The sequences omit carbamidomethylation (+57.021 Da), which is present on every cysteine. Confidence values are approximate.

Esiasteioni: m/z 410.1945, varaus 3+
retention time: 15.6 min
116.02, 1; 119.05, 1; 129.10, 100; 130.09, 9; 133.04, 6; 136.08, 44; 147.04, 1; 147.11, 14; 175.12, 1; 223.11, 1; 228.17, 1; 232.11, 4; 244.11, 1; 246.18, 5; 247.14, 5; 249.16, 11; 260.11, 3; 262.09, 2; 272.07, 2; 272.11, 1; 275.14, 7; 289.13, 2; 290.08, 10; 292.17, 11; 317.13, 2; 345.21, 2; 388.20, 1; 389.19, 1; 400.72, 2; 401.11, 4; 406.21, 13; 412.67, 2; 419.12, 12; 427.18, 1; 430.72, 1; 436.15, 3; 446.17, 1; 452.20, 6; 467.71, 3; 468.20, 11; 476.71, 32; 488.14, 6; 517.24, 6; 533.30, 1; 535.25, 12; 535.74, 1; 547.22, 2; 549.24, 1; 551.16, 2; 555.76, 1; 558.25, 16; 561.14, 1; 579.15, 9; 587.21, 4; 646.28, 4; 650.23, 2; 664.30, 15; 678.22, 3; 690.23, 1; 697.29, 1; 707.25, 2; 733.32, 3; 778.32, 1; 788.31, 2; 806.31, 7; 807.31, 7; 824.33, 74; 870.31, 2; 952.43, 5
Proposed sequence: LYKCEECVK - very high, 99%
Monoisotopic mass: 1227.5628 Da
Precursor mass error: -0.9 ppm
Intensity explained: 87%
Observed mass: 1227.562 Da
Order taken from the database: none
Peak assignments: 129.10 (y1-H2O), 130.09 (y1-NH3), 133.04 (Imm-C(cam)), 136.08 (Imm-Y), 147.11 (y1), 228.17 (y2-H2O), 232.11 (internal-CV-CO), 246.18 (y2), 249.16 (a2), 260.11 (internal-CV), 262.09 (internal-CE-CO), 272.07 (internal-CE-H2O), 289.13 (internal-KC), 290.08 (internal-CE), 292.17 (internal-YK), 388.20 (y3-H2O), 401.11 (internal-CEE-H2O), 406.21 (y3), 412.67 (y6^2), 419.12 (internal-CEE), 452.20 (internal-YKC), 467.71 (y7-H2O^2), 468.20 (y7-NH3^2), 476.71 (y7^2), 517.24 (y4-H2O), 535.25 (y4), 547.22 (internal-KCEE), 549.24 (y8-H2O^2), 558.25 (y8^2), 579.15 (internal-CEEC), 646.28 (y5-H2O), 664.30 (y5), 806.31 (y6-H2O), 807.31 (y6-NH3), 824.33 (y6), 952.43 (y7)

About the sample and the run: Experimental condition: run type: standard. The fragmentation method was HCD. Source: synthetic peptides.